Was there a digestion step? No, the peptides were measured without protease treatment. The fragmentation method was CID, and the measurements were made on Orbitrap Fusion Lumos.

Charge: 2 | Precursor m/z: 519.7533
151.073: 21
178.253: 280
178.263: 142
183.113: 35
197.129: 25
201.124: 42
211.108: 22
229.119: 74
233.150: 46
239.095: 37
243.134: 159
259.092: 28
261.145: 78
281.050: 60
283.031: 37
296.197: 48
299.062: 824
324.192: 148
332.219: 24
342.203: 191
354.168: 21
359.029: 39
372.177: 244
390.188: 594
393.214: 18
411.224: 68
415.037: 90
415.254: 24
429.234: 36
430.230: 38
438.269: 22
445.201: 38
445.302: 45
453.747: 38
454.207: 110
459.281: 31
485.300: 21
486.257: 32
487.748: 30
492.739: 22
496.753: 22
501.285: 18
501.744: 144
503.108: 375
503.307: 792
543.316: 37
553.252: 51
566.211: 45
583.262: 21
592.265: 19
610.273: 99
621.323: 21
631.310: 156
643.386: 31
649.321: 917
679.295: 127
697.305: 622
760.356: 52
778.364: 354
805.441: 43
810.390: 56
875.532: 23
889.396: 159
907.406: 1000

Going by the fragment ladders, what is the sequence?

Precursor record: m/z 519.7533 | charge 2+ | neutral mass 1037.492 Da.

y fragments, read from the C-terminus, starting with one water and one proton (19.018):
y2 261.145: +242.127 = a mass that would fit E + L/I, or K + N
y3 390.188: +129.043 = E
y4 553.252: +163.064 = Y
y5 610.273: +57.021 = G
y6 697.305: +87.032 = S
y7 810.390: +113.085 = L/I
Taking the last y ion from MH+ leaves 228.11 = a mass that would fit D + L/I, or E + V, or M + P

Beginning at a proton (1.007), read the b ions from the N-terminus:
b2 229.119: +228.112 = a mass that would fit D + L/I, or E + V, or M + P
b3 342.203: +113.084 = L/I
b4 429.234: +87.031 = S
b5 486.257: +57.023 = G
b6 649.321: +163.064 = Y
b7 778.364: +129.043 = E
b8 907.406: +129.042 = E
Last b ion to whole peptide (MH+, less water): 113.08 = L/I

Together the steps give <228.112>LSGYEEL, with each open stretch written as its mass. Each L may be isoleucine.

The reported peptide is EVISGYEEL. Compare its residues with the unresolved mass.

228.112 = EV (calculated 228.111)
The whole peptide comes to 1037.492 Da, against 1037.492 measured.

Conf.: 99%
Peak assignments: 201.124 a2; 211.108 b2-H2O; 229.119 b2; 243.134 y2-H2O; 259.092 int EE; 261.145 y2; 324.192 b3-H2O; 342.203 b3; 372.177 y3-H2O; 390.188 y3; 411.224 b4-H2O; 429.234 b4; 486.257 b5; 553.252 y4; 592.265 y5-H2O; 610.273 y5; 621.323 a6; 631.310 b6-H2O; 649.321 b6; 679.295 y6-H2O; 697.305 y6; 760.356 b7-H2O; 778.364 b7; 810.390 y7; 889.396 b8-H2O; 907.406 b8